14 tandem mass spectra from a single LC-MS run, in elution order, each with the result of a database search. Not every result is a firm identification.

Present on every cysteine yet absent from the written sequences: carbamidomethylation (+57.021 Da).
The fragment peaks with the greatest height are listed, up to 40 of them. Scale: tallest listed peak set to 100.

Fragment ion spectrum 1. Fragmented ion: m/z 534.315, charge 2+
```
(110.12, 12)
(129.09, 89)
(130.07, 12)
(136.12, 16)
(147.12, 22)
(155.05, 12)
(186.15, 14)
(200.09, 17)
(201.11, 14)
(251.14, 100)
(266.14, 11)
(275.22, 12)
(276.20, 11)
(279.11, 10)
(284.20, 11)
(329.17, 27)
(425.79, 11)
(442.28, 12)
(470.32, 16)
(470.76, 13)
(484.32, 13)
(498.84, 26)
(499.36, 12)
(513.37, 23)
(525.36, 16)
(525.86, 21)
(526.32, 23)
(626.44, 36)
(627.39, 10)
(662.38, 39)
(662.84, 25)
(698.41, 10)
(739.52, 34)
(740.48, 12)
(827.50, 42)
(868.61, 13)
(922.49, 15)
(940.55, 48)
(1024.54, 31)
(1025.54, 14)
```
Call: no reliable match

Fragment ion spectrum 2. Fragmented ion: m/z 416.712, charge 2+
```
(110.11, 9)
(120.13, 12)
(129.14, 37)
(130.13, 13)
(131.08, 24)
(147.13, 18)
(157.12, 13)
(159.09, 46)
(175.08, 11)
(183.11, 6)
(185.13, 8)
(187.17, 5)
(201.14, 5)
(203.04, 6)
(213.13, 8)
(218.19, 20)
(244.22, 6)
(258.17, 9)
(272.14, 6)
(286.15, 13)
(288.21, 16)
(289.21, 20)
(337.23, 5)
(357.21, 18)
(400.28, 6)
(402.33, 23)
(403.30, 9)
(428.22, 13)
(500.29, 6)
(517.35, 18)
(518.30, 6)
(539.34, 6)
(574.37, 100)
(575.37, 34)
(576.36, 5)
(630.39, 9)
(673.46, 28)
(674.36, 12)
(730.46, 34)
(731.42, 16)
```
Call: SDINDLR
Match confidence: 90%
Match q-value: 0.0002; Protein: Aminotransferase (Nmar_0546, A9A229); Residues the ladder does not order: S1-D2, N4-R7
Peaks accounted for:
```
(110.11, 9) <?>
(120.13, 12) <?>
(129.14, 37) <?>
(130.13, 13) <?>
(131.08, 24) <?>
(147.13, 18) <?>
(157.12, 13) <y1-H2O>
(159.09, 46) <?>
(175.08, 11) <y1 or a2>
(183.11, 6) <?>
(185.13, 8) <b2-H2O>
(187.17, 5) <?>
(201.14, 5) <?>
(203.04, 6) <b2>
(213.13, 8) <?>
(218.19, 20) <?>
(244.22, 6) <?>
(258.17, 9) <?>
(272.14, 6) <?>
(286.15, 13) <?>
(288.21, 16) <y2 or a3>
(289.21, 20) <?>
(337.23, 5) <?>
(357.21, 18) <?>
(400.28, 6) <?>
(402.33, 23) <?>
(403.30, 9) <?>
(428.22, 13) <?>
(500.29, 6) <y4-NH3>
(517.35, 18) <y4>
(518.30, 6) <y4 13C>
(539.34, 6) <?>
(574.37, 100) <?>
(575.37, 34) <?>
(576.36, 5) <?>
(630.39, 9) <y5>
(673.46, 28) <?>
(674.36, 12) <?>
(730.46, 34) <?>
(731.42, 16) <?>
```

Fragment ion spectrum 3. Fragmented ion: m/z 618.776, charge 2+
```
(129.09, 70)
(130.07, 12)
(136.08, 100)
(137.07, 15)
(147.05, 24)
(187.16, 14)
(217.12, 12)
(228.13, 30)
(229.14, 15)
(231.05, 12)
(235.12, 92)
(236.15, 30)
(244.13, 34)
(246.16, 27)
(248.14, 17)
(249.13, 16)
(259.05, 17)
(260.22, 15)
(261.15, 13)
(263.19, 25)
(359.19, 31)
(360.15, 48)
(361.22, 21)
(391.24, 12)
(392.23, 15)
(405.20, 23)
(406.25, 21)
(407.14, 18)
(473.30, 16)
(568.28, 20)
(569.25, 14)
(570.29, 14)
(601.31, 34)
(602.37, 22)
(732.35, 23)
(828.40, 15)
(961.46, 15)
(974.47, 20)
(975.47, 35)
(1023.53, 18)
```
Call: YVDQYYKEE
Match confidence: 90%
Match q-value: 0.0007; Protein: A-type ATP synthase subunit B (atpB, A9A2Q9); Residues the ladder does not order: Y1-V2, D3-Y5, K7-E9
Peaks accounted for:
```
(129.09, 70) <?>
(130.07, 12) <?>
(136.08, 100) <?>
(137.07, 15) <?>
(147.05, 24) <?>
(187.16, 14) <?>
(217.12, 12) <?>
(228.13, 30) <?>
(229.14, 15) <?>
(231.05, 12) <?>
(235.12, 92) <a2>
(236.15, 30) <?>
(244.13, 34) <?>
(246.16, 27) <?>
(248.14, 17) <?>
(249.13, 16) <?>
(259.05, 17) <y2-H2O>
(260.22, 15) <?>
(261.15, 13) <?>
(263.19, 25) <b2>
(359.19, 31) <?>
(360.15, 48) <b3-H2O>
(361.22, 21) <?>
(391.24, 12) <?>
(392.23, 15) <?>
(405.20, 23) <y3>
(406.25, 21) <?>
(407.14, 18) <?>
(473.30, 16) <?>
(568.28, 20) <y4>
(569.25, 14) <?>
(570.29, 14) <?>
(601.31, 34) <?>
(602.37, 22) <?>
(732.35, 23) <?>
(828.40, 15) <?>
(961.46, 15) <?>
(974.47, 20) <y7>
(975.47, 35) <?>
(1023.53, 18) <?>
```

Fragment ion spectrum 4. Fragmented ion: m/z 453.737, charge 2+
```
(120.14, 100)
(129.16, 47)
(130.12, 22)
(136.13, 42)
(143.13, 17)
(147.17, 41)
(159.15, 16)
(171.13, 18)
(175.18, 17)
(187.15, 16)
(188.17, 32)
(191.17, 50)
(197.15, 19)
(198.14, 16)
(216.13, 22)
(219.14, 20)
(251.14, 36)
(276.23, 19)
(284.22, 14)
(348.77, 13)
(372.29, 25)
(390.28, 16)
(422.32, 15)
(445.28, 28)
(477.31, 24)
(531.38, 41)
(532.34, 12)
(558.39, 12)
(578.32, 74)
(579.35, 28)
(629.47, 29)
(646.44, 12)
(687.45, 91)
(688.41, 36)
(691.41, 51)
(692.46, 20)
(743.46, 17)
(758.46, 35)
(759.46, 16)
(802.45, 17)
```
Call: NTITSGWK
Match confidence: 99%
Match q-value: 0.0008; Protein: Coenzyme A biosynthesis bifunctional protein CoaBC (coaBC, A9A2U0); Residues the ladder does not order: N1-T2, G6-W7
Peaks accounted for:
```
(120.14, 100) <?>
(129.16, 47) <y1-H2O>
(130.12, 22) <?>
(136.13, 42) <?>
(143.13, 17) <?>
(147.17, 41) <y1>
(159.15, 16) <immonium W>
(171.13, 18) <?>
(175.18, 17) <?>
(187.15, 16) <?>
(188.17, 32) <a2>
(191.17, 50) <?>
(197.15, 19) <?>
(198.14, 16) <?>
(216.13, 22) <b2>
(219.14, 20) <?>
(251.14, 36) <?>
(276.23, 19) <?>
(284.22, 14) <?>
(348.77, 13) <?>
(372.29, 25) <y3-H2O>
(390.28, 16) <y3>
(422.32, 15) <?>
(445.28, 28) <?>
(477.31, 24) <y4>
(531.38, 41) <?>
(532.34, 12) <?>
(558.39, 12) <?>
(578.32, 74) <y5>
(579.35, 28) <y5 13C>
(629.47, 29) <?>
(646.44, 12) <?>
(687.45, 91) <?>
(688.41, 36) <?>
(691.41, 51) <y6>
(692.46, 20) <y6 13C>
(743.46, 17) <b7-NH3>
(758.46, 35) <?>
(759.46, 16) <?>
(802.45, 17) <?>
```

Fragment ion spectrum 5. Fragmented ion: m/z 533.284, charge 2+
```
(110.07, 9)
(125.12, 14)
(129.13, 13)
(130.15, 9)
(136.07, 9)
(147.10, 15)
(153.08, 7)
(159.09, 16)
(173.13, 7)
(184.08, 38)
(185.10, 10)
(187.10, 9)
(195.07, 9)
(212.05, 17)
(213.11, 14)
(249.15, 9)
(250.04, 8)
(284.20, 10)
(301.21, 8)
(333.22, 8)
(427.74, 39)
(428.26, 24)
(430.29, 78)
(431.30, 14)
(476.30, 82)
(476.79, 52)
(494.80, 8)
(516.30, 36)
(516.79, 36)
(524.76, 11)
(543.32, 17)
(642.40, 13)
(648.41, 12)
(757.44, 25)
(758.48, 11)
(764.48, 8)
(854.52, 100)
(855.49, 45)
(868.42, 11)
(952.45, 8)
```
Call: NPPDVLPGEK
Match confidence: 99%
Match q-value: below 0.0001; Protein: phenylalanine--tRNA ligase (Nmar_1489, A9A4T1); Residues the ladder does not order: G8-E9
Peaks accounted for:
```
(110.07, 9) <?>
(125.12, 14) <?>
(129.13, 13) <y1-H2O>
(130.15, 9) <?>
(136.07, 9) <?>
(147.10, 15) <y1>
(153.08, 7) <?>
(159.09, 16) <?>
(173.13, 7) <?>
(184.08, 38) <a2>
(185.10, 10) <?>
(187.10, 9) <?>
(195.07, 9) <b2-NH3>
(212.05, 17) <b2>
(213.11, 14) <?>
(249.15, 9) <?>
(250.04, 8) <?>
(284.20, 10) <?>
(301.21, 8) <?>
(333.22, 8) <y3>
(427.74, 39) <y8++>
(428.26, 24) <?>
(430.29, 78) <y4>
(431.30, 14) <y4 13C>
(476.30, 82) <y9++>
(476.79, 52) <?>
(494.80, 8) <?>
(516.30, 36) <?>
(516.79, 36) <?>
(524.76, 11) <?>
(543.32, 17) <y5>
(642.40, 13) <y6>
(648.41, 12) <?>
(757.44, 25) <y7>
(758.48, 11) <y7 13C>
(764.48, 8) <?>
(854.52, 100) <y8>
(855.49, 45) <y8 13C>
(868.42, 11) <?>
(952.45, 8) <?>
```

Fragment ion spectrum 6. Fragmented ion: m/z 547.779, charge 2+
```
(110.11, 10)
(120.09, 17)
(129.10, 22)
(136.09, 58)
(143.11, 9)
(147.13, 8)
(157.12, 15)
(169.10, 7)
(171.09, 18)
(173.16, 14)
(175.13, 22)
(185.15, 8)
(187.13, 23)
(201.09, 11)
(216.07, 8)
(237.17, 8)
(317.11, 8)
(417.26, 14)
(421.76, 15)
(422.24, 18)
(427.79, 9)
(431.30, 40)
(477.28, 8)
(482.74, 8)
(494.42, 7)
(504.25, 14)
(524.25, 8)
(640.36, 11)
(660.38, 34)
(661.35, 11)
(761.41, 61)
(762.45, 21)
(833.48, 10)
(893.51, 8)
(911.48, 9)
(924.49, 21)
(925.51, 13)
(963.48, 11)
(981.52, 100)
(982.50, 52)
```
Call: IGYTNELER
Match confidence: 99%
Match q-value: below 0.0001; Protein: Phosphomevalonate dehydratase large subunit (Nmar_0053, A9A544); Residues the ladder does not order: N5-E6, L7-E8
Peaks accounted for:
```
(110.11, 10) <?>
(120.09, 17) <?>
(129.10, 22) <?>
(136.09, 58) <immonium Y>
(143.11, 9) <a2>
(147.13, 8) <?>
(157.12, 15) <y1-H2O>
(169.10, 7) <?>
(171.09, 18) <b2>
(173.16, 14) <?>
(175.13, 22) <y1>
(185.15, 8) <?>
(187.13, 23) <?>
(201.09, 11) <?>
(216.07, 8) <?>
(237.17, 8) <?>
(317.11, 8) <?>
(417.26, 14) <y3>
(421.76, 15) <?>
(422.24, 18) <?>
(427.79, 9) <?>
(431.30, 40) <?>
(477.28, 8) <?>
(482.74, 8) <?>
(494.42, 7) <?>
(504.25, 14) <?>
(524.25, 8) <?>
(640.36, 11) <?>
(660.38, 34) <y5>
(661.35, 11) <?>
(761.41, 61) <y6>
(762.45, 21) <y6 13C>
(833.48, 10) <?>
(893.51, 8) <?>
(911.48, 9) <?>
(924.49, 21) <y7>
(925.51, 13) <y7 13C>
(963.48, 11) <y8-H2O>
(981.52, 100) <y8>
(982.50, 52) <y8 13C>
```

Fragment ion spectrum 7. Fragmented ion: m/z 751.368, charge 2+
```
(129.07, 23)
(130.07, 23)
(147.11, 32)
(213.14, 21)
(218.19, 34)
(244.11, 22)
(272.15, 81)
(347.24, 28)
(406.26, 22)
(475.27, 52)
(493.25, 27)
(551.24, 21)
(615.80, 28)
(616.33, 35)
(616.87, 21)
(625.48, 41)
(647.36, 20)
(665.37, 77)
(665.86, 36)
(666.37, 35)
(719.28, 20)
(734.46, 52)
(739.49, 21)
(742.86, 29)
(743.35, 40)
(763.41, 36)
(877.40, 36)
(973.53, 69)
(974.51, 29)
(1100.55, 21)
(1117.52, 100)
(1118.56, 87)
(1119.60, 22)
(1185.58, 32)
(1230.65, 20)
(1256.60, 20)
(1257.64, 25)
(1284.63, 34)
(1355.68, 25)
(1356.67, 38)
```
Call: GWFEQQPM(ox)PIPR
Match confidence: 45%
Could also be: other - 55%
Peaks accounted for:
```
(129.07, 23) <?>
(130.07, 23) <?>
(147.11, 32) <?>
(213.14, 21) <?>
(218.19, 34) <?>
(244.11, 22) <b2>
(272.15, 81) <y2>
(347.24, 28) <?>
(406.26, 22) <?>
(475.27, 52) <?>
(493.25, 27) <?>
(551.24, 21) <?>
(615.80, 28) <?>
(616.33, 35) <?>
(616.87, 21) <?>
(625.48, 41) <?>
(647.36, 20) <?>
(665.37, 77) <?>
(665.86, 36) <?>
(666.37, 35) <?>
(719.28, 20) <?>
(734.46, 52) <?>
(739.49, 21) <?>
(742.86, 29) <?>
(743.35, 40) <prec-NH3++>
(763.41, 36) <?>
(877.40, 36) <?>
(973.53, 69) <?>
(974.51, 29) <?>
(1100.55, 21) <b9-NH3>
(1117.52, 100) <b9>
(1118.56, 87) <b9 13C>
(1119.60, 22) <?>
(1185.58, 32) <?>
(1230.65, 20) <b10>
(1256.60, 20) <?>
(1257.64, 25) <?>
(1284.63, 34) <?>
(1355.68, 25) <?>
(1356.67, 38) <?>
```

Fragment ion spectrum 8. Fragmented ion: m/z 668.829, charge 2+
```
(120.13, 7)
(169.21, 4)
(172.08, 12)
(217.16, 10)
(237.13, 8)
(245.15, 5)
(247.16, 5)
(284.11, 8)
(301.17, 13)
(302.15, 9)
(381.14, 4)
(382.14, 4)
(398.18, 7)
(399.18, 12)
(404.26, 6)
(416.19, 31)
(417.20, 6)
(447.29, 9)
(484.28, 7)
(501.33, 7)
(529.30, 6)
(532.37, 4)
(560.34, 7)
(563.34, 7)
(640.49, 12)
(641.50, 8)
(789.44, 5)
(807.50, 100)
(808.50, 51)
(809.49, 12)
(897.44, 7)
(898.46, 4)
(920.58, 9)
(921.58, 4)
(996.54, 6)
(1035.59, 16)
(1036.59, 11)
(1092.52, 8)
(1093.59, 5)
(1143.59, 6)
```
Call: NGEDIPFSDLTK as its M+1 isotope
Match confidence: 90%
Residues the ladder does not order: N1-G2, P6-F7, S8-K12
Peaks accounted for:
```
(120.13, 7) <immonium F>
(169.21, 4) <?>
(172.08, 12) <b2>
(217.16, 10) <?>
(237.13, 8) <?>
(245.15, 5) <?>
(247.16, 5) <?>
(284.11, 8) <b3-NH3>
(301.17, 13) <b3>
(302.15, 9) <?>
(381.14, 4) <?>
(382.14, 4) <?>
(398.18, 7) <b4-H2O>
(399.18, 12) <b4-NH3>
(404.26, 6) <y7++>
(416.19, 31) <b4>
(417.20, 6) <b4 13C>
(447.29, 9) <?>
(484.28, 7) <?>
(501.33, 7) <a5>
(529.30, 6) <b5>
(532.37, 4) <?>
(560.34, 7) <?>
(563.34, 7) <y5>
(640.49, 12) <?>
(641.50, 8) <?>
(789.44, 5) <y7-H2O>
(807.50, 100) <y7>
(808.50, 51) <y7 13C>
(809.49, 12) <?>
(897.44, 7) <?>
(898.46, 4) <?>
(920.58, 9) <y8>
(921.58, 4) <y8 13C>
(996.54, 6) <?>
(1035.59, 16) <y9>
(1036.59, 11) <y9 13C>
(1092.52, 8) <?>
(1093.59, 5) <?>
(1143.59, 6) <?>
```

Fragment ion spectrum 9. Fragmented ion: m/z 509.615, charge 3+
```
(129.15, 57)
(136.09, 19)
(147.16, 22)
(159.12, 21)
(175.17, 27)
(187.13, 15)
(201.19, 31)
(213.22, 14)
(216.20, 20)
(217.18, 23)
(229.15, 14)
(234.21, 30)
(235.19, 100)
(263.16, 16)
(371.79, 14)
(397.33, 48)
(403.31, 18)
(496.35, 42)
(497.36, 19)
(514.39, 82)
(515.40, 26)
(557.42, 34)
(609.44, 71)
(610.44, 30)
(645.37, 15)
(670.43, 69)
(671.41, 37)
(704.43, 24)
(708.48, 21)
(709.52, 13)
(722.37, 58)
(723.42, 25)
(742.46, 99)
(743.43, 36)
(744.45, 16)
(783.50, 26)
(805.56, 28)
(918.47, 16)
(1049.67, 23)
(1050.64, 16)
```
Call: DFSKPFPVLVYSK
Match confidence: 99%
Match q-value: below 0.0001; Protein: L-threonylcarbamoyladenylate synthase (Nmar_1427, A9A3R1); Residues the ladder does not order: D1-F2, S3-K4, P5-F6
Peaks accounted for:
```
(129.15, 57) <y1-H2O>
(136.09, 19) <immonium Y>
(147.16, 22) <y1>
(159.12, 21) <?>
(175.17, 27) <?>
(187.13, 15) <?>
(201.19, 31) <?>
(213.22, 14) <?>
(216.20, 20) <y2-H2O>
(217.18, 23) <y2-NH3>
(229.15, 14) <?>
(234.21, 30) <y2>
(235.19, 100) <a2>
(263.16, 16) <b2>
(371.79, 14) <?>
(397.33, 48) <y3>
(403.31, 18) <y7++>
(496.35, 42) <y4>
(497.36, 19) <y4 13C>
(514.39, 82) <?>
(515.40, 26) <?>
(557.42, 34) <?>
(609.44, 71) <y5>
(610.44, 30) <y5 13C>
(645.37, 15) <?>
(670.43, 69) <?>
(671.41, 37) <?>
(704.43, 24) <b6-H2O>
(708.48, 21) <y6>
(709.52, 13) <?>
(722.37, 58) <b6>
(723.42, 25) <b6 13C>
(742.46, 99) <?>
(743.43, 36) <?>
(744.45, 16) <?>
(783.50, 26) <?>
(805.56, 28) <y7>
(918.47, 16) <b8>
(1049.67, 23) <y9>
(1050.64, 16) <y9 13C>
```

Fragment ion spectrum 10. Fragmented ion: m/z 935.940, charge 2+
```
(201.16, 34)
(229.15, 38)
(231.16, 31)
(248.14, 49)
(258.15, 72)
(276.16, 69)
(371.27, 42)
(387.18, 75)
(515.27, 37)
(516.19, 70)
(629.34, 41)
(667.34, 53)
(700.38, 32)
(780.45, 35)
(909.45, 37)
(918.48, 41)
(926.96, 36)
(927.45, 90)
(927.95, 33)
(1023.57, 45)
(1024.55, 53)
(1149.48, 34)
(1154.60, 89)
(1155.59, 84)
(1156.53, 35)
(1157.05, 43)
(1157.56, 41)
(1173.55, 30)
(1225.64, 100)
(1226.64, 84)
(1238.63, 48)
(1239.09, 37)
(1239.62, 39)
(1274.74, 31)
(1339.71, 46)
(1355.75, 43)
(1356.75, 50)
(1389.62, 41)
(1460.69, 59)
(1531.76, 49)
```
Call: QFQELAMNEIQSSMSK
Match confidence: 90%
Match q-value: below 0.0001; Protein: FAD dependent oxidoreductase (Nmar_0409, A9A5A6); Residues the ladder does not order: Q1-F2, Q3-L5, Q11-K16
Peaks accounted for:
```
(201.16, 34) <?>
(229.15, 38) <?>
(231.16, 31) <?>
(248.14, 49) <a2>
(258.15, 72) <b2-H2O>
(276.16, 69) <b2>
(371.27, 42) <?>
(387.18, 75) <b3-NH3>
(515.27, 37) <b4-H2O>
(516.19, 70) <?>
(629.34, 41) <b5-NH3>
(667.34, 53) <y6>
(700.38, 32) <b6-NH3>
(780.45, 35) <y7>
(909.45, 37) <y8>
(918.48, 41) <?>
(926.96, 36) <prec-H2O++>
(927.45, 90) <?>
(927.95, 33) <?>
(1023.57, 45) <y9>
(1024.55, 53) <?>
(1149.48, 34) <?>
(1154.60, 89) <y10>
(1155.59, 84) <?>
(1156.53, 35) <?>
(1157.05, 43) <?>
(1157.56, 41) <?>
(1173.55, 30) <?>
(1225.64, 100) <y11>
(1226.64, 84) <y11 13C>
(1238.63, 48) <?>
(1239.09, 37) <?>
(1239.62, 39) <?>
(1274.74, 31) <?>
(1339.71, 46) <?>
(1355.75, 43) <?>
(1356.75, 50) <?>
(1389.62, 41) <?>
(1460.69, 59) <?>
(1531.76, 49) <?>
```

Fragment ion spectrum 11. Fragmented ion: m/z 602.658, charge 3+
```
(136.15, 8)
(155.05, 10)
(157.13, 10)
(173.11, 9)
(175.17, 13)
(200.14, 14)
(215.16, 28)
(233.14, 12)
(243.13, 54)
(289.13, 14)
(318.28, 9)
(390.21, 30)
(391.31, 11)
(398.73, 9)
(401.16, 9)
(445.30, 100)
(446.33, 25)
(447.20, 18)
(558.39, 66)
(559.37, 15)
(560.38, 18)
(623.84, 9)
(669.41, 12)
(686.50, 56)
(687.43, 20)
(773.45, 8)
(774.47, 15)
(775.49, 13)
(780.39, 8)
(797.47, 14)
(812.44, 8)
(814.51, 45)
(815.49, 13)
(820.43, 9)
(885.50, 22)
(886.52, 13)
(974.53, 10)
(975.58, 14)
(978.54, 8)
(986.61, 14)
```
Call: IEFLGPYTAQQIGVNR
Match confidence: 99%
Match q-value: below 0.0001; Protein: Uncharacterized protein (Nmar_0067, A9A558); Residues the ladder does not order: I1-E2, L4-G5, P6-Y7, G13-V14
Peaks accounted for:
```
(136.15, 8) <immonium Y>
(155.05, 10) <?>
(157.13, 10) <y1-H2O>
(173.11, 9) <?>
(175.17, 13) <y1>
(200.14, 14) <?>
(215.16, 28) <a2>
(233.14, 12) <?>
(243.13, 54) <b2>
(289.13, 14) <y2>
(318.28, 9) <?>
(390.21, 30) <b3>
(391.31, 11) <?>
(398.73, 9) <?>
(401.16, 9) <?>
(445.30, 100) <y4>
(446.33, 25) <y4 13C>
(447.20, 18) <?>
(558.39, 66) <y5>
(559.37, 15) <y5 13C>
(560.38, 18) <b5>
(623.84, 9) <y11++>
(669.41, 12) <y6-NH3>
(686.50, 56) <y6>
(687.43, 20) <y6 13C>
(773.45, 8) <y14-H2O++>
(774.47, 15) <?>
(775.49, 13) <?>
(780.39, 8) <?>
(797.47, 14) <y7-NH3>
(812.44, 8) <?>
(814.51, 45) <y7>
(815.49, 13) <y7 13C>
(820.43, 9) <b7>
(885.50, 22) <y8>
(886.52, 13) <y8 13C>
(974.53, 10) <b9-H2O>
(975.58, 14) <?>
(978.54, 8) <?>
(986.61, 14) <y9>
```

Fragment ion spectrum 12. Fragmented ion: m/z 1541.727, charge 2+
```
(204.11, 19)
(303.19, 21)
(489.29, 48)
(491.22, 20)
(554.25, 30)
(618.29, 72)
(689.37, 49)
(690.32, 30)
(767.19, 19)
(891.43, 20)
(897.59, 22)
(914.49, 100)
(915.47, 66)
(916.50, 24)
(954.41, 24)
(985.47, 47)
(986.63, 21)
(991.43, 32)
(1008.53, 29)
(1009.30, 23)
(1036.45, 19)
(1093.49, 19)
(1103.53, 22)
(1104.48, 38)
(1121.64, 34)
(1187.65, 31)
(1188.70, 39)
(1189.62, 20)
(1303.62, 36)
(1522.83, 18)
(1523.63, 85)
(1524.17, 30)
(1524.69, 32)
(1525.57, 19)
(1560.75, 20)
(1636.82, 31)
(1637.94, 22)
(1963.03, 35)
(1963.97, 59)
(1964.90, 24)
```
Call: GQTGLSMAFDLPTQIGYDSDAPQAEGEVGK
Match confidence: 90%
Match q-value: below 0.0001; Protein: Methylmalonyl-CoA mutase, large subunit (Nmar_0954, A9A2D9); Residues the ladder does not order: G1-D10, P12-I15, G16-D18, S19-D20, P22-Q23, G26-E27, G29-K30
Peaks accounted for:
```
(204.11, 19) <y2>
(303.19, 21) <y3>
(489.29, 48) <y5>
(491.22, 20) <?>
(554.25, 30) <?>
(618.29, 72) <y6>
(689.37, 49) <y7>
(690.32, 30) <?>
(767.19, 19) <?>
(891.43, 20) <?>
(897.59, 22) <y9-NH3>
(914.49, 100) <y9>
(915.47, 66) <y9 13C>
(916.50, 24) <?>
(954.41, 24) <?>
(985.47, 47) <y10>
(986.63, 21) <y10 13C>
(991.43, 32) <b10-NH3>
(1008.53, 29) <b10>
(1009.30, 23) <?>
(1036.45, 19) <?>
(1093.49, 19) <a11>
(1103.53, 22) <b11-H2O>
(1104.48, 38) <b11-NH3>
(1121.64, 34) <b11>
(1187.65, 31) <y12>
(1188.70, 39) <?>
(1189.62, 20) <?>
(1303.62, 36) <?>
(1522.83, 18) <y15>
(1523.63, 85) <?>
(1524.17, 30) <?>
(1524.69, 32) <?>
(1525.57, 19) <?>
(1560.75, 20) <b15>
(1636.82, 31) <?>
(1637.94, 22) <?>
(1963.03, 35) <?>
(1963.97, 59) <?>
(1964.90, 24) <?>
```

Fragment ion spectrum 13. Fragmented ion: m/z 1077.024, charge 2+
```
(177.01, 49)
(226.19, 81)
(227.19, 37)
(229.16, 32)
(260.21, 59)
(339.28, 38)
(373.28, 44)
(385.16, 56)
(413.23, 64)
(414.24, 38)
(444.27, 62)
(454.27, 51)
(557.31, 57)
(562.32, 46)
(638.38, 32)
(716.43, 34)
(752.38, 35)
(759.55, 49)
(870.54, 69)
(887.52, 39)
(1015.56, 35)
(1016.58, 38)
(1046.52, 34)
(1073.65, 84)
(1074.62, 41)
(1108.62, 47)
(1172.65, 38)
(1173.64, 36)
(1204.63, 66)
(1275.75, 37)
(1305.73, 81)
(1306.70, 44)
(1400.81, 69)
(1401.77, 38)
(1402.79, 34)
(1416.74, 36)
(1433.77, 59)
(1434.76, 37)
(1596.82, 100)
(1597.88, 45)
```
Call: GAEADIYQTMWQNSNAILK
Match confidence: 99%
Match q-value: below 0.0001; Protein: non-specific serine/threonine protein kinase (Nmar_1531, A9A4X3); Residues the ladder does not order: G1-I6, N13-A16, L18-K19
Peaks accounted for:
```
(177.01, 49) <?>
(226.19, 81) <?>
(227.19, 37) <?>
(229.16, 32) <?>
(260.21, 59) <y2>
(339.28, 38) <?>
(373.28, 44) <y3>
(385.16, 56) <?>
(413.23, 64) <?>
(414.24, 38) <?>
(444.27, 62) <y4 or b5>
(454.27, 51) <?>
(557.31, 57) <b6>
(562.32, 46) <?>
(638.38, 32) <?>
(716.43, 34) <?>
(752.38, 35) <?>
(759.55, 49) <y7>
(870.54, 69) <?>
(887.52, 39) <y8>
(1015.56, 35) <?>
(1016.58, 38) <?>
(1046.52, 34) <?>
(1073.65, 84) <y9>
(1074.62, 41) <y9 13C>
(1108.62, 47) <?>
(1172.65, 38) <?>
(1173.64, 36) <?>
(1204.63, 66) <y10>
(1275.75, 37) <?>
(1305.73, 81) <y11>
(1306.70, 44) <y11 13C>
(1400.81, 69) <?>
(1401.77, 38) <?>
(1402.79, 34) <?>
(1416.74, 36) <?>
(1433.77, 59) <y12>
(1434.76, 37) <y12 13C>
(1596.82, 100) <y13>
(1597.88, 45) <y13 13C>
```

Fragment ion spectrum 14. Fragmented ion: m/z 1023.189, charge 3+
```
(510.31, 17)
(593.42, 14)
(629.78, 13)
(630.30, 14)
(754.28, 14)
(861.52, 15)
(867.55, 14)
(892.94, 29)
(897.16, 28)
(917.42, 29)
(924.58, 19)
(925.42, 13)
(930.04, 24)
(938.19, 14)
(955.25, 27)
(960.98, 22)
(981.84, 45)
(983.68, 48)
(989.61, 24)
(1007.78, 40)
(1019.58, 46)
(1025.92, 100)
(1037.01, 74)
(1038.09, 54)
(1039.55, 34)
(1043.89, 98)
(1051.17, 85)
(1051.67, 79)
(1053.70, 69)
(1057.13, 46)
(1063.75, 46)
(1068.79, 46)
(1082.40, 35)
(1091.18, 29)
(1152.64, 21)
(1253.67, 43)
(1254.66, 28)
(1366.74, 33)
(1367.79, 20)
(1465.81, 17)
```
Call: VTGEASANSLTNLAESGVLTLDWVESYLK
Match confidence: 90%
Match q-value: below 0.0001; Protein: Uncharacterized protein (Nmar_0110, A9A149); Residues the ladder does not order: V1-G17, W23-E25, S26-K29
Peaks accounted for:
```
(510.31, 17) <y4>
(593.42, 14) <?>
(629.78, 13) <?>
(630.30, 14) <?>
(754.28, 14) <?>
(861.52, 15) <?>
(867.55, 14) <?>
(892.94, 29) <?>
(897.16, 28) <?>
(917.42, 29) <?>
(924.58, 19) <y7>
(925.42, 13) <y7 13C>
(930.04, 24) <?>
(938.19, 14) <?>
(955.25, 27) <?>
(960.98, 22) <?>
(981.84, 45) <?>
(983.68, 48) <?>
(989.61, 24) <?>
(1007.78, 40) <?>
(1019.58, 46) <?>
(1025.92, 100) <?>
(1037.01, 74) <?>
(1038.09, 54) <?>
(1039.55, 34) <y8>
(1043.89, 98) <?>
(1051.17, 85) <?>
(1051.67, 79) <?>
(1053.70, 69) <?>
(1057.13, 46) <?>
(1063.75, 46) <b22-H2O++>
(1068.79, 46) <?>
(1082.40, 35) <?>
(1091.18, 29) <?>
(1152.64, 21) <y9>
(1253.67, 43) <y10>
(1254.66, 28) <y10 13C>
(1366.74, 33) <y11>
(1367.79, 20) <y11 13C>
(1465.81, 17) <y12>
```

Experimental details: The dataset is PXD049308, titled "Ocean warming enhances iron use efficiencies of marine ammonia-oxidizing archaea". The sample is from Nitrosopumilus maritimus SCM1. Experimental condition: strain: SCM1; material: whole cells; medium: trace metal clean medium with 1 mM ammonia. The digestion used trypsin. Mass spectrometer used: Orbitrap Fusion. MS2 resolution: low (0.5 m/z tolerance).